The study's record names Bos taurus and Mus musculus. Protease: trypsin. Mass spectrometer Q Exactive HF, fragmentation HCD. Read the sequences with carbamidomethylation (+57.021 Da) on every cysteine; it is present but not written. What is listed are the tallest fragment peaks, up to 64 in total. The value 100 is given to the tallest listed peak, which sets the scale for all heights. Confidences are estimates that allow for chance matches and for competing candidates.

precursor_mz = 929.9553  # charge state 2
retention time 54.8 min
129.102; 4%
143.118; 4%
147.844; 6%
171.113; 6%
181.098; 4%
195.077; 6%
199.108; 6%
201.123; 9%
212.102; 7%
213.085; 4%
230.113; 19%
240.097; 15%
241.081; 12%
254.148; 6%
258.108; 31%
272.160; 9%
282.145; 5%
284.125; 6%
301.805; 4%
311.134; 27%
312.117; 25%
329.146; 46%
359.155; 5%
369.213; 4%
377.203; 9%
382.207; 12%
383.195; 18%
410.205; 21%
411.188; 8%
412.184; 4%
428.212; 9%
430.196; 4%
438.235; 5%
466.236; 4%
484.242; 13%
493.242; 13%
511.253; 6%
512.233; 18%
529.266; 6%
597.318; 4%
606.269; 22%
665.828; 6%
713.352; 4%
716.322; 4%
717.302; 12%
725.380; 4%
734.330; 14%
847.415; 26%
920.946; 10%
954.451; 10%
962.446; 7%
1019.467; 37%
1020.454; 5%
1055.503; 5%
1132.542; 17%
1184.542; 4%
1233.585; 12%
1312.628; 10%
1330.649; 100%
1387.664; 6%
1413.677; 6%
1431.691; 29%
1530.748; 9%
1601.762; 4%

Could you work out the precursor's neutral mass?
1857.896 Da, where the mass equals 2 times (m/z − 1.00728).

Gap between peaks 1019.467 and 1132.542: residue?
Peak-to-peak difference 113.075; matches leucine or isoleucine (L/I), residue mass 113.084.

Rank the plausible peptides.
QEAVTPTLGDIQGGDTEK
Chance of being right: 0.99
Alternatives: none

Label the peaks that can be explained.
129.102 y1-H2O, 143.118 int(AV-CO), 171.113 int(AV), 181.098 int(TP-H2O), 199.108 int(TP), 201.123 int(VT), 230.113 a2, 240.097 b2-H2O, 241.081 b2-NH3, 254.148 int(AVT-H2O), 258.108 b2, 272.160 int(AVT), 311.134 b3-H2O, 312.117 b3-NH3, 329.146 b3, 369.213 int(AVTP), 377.203 y3, 410.205 b4-H2O, 411.188 b4-NH3, 428.212 b4, 484.242 int(PTLGD), 511.253 b5-H2O, 512.233 b5-NH3, 529.266 b5, 606.269 y6, 665.828 y13^2, 716.322 y7-H2O, 717.302 y7-NH3, 734.330 y7, 847.415 y8, 920.946 parent-H2O^2, 962.446 y9, 1019.467 y10, 1132.542 y11, 1233.585 y12, 1312.628 y13-H2O, 1330.649 y13, 1413.677 y14-H2O, 1431.691 y14, 1530.748 y15